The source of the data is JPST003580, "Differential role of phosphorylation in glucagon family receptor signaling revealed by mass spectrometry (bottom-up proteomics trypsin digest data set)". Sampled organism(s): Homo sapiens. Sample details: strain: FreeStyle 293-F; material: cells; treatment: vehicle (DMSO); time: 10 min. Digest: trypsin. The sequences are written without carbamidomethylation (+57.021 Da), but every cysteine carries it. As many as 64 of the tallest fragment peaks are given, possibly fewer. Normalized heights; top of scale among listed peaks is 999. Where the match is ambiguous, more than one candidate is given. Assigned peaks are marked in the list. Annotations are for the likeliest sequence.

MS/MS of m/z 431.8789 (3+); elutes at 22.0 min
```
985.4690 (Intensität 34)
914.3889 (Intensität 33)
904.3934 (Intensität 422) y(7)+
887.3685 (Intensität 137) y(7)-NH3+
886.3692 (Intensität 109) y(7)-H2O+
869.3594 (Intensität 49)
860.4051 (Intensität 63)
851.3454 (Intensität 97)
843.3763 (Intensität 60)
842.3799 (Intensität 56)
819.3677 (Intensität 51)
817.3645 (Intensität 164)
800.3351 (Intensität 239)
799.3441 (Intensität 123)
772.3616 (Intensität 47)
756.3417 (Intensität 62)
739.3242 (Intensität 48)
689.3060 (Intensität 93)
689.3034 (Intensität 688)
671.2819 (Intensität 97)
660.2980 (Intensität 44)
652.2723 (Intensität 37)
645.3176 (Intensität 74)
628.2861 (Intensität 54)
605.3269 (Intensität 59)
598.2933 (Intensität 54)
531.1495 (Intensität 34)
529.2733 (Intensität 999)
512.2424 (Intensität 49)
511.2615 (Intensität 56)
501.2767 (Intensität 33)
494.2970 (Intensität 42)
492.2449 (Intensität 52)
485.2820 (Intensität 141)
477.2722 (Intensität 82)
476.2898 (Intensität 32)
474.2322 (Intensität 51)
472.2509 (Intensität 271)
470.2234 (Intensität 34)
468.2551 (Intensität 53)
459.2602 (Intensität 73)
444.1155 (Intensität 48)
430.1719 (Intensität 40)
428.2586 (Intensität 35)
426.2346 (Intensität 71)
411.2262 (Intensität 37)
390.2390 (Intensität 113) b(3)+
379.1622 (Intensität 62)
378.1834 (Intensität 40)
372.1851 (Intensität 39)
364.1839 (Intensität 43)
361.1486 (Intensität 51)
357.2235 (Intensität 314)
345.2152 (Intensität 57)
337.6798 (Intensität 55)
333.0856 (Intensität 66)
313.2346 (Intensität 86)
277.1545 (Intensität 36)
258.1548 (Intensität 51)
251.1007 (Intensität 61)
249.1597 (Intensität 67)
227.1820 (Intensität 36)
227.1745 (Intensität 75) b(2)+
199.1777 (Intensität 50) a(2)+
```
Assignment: LLYYDSYNSR, possible
Neutral mass: 1292.615 Da